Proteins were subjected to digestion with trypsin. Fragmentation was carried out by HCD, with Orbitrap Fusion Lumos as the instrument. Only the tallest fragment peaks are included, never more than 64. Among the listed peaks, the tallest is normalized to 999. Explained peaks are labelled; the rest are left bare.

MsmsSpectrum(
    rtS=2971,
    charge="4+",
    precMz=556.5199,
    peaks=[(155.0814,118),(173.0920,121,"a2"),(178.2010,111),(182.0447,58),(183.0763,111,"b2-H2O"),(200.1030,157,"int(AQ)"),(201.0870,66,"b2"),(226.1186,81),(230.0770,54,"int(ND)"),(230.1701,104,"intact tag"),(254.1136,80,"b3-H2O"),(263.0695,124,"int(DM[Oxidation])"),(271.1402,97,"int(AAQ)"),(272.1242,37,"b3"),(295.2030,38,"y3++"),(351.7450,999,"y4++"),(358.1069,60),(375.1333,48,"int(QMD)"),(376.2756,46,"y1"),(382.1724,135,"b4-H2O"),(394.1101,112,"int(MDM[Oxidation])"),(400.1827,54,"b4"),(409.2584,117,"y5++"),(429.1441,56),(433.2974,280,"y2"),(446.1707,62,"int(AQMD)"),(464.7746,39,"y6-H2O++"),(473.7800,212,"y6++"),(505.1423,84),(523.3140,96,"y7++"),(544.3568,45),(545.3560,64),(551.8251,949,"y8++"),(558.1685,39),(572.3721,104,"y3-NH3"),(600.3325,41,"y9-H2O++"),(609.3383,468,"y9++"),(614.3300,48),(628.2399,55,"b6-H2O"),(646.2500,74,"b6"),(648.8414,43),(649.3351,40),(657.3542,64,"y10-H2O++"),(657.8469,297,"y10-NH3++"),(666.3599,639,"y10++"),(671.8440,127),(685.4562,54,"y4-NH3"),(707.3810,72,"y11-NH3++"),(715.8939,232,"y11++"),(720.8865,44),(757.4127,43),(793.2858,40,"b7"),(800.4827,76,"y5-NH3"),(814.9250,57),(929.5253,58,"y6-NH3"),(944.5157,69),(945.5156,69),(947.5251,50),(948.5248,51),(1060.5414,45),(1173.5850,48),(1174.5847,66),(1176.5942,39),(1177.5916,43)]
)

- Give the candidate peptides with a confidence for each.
  - EAAQMDM[Oxidation]VNDGVEDLRGK[TMT6plex] | 98%

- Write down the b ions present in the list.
  b2, b3, b4, b6 and b7.

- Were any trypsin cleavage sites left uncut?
  Missed cleavage count: 1; located after R16.